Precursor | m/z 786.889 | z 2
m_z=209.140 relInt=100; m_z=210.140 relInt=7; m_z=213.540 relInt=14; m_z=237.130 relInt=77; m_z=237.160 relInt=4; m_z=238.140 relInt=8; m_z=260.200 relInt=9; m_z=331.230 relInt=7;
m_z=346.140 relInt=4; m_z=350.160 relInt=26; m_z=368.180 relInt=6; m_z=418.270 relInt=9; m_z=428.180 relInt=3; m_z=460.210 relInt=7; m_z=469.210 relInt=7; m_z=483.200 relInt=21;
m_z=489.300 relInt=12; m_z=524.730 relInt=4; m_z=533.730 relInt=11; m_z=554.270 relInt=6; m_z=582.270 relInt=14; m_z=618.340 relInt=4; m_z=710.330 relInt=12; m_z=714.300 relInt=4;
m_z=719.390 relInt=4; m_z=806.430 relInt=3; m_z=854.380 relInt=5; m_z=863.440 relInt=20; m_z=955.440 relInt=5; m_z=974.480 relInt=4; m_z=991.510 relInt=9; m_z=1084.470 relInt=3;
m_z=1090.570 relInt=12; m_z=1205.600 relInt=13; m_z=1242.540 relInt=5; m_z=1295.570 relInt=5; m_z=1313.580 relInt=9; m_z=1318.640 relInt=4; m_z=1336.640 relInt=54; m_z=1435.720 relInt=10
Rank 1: HVMDVQGSTEASAIK [secure]
Mods: none
Molecular formula: C65H109N19O24S
Calculated mass: 1571.7614 Da
Explained intensity: 89%
Bond coverage: 13 of 14
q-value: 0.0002
From protein: Protein disulfide-isomerase A4 (Pdia4, P38659)
Species: Rattus norvegicus
Observed mass: 1571.763 Da
Order taken from the database: I14-K15
Explained peaks: {"a2": 209.140, "b2": 237.130, "y2": 260.200, "y3": 331.230, "int(VMD)": 346.140, "b3-H2O": 350.160, "b3": 368.180, "y4": 418.270, "b9-H2O^2": 469.210, "b4": 483.200, "y5": 489.300, "b10-H2O^2": 533.730, "b5": 582.270, "y6": 618.340, "b6": 710.330, "y7": 719.390, "y8": 806.430, "b8": 854.380, "y9": 863.440, "b9": 955.440, "y10-NH3": 974.480, "y10": 991.510, "b10": 1084.470, "y11": 1090.570, "y12": 1205.600, "b12": 1242.540, "b13-H2O": 1295.570, "b13": 1313.580, "y13-H2O": 1318.640, "y13": 1336.640, "y14": 1435.720}

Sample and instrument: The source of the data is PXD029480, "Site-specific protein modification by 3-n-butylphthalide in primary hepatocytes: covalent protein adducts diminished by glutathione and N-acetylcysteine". The biological material was derived from Rattus norvegicus. The protein sample was treated with trypsin for digestion. Mass spectrometer: Q Exactive HF-X.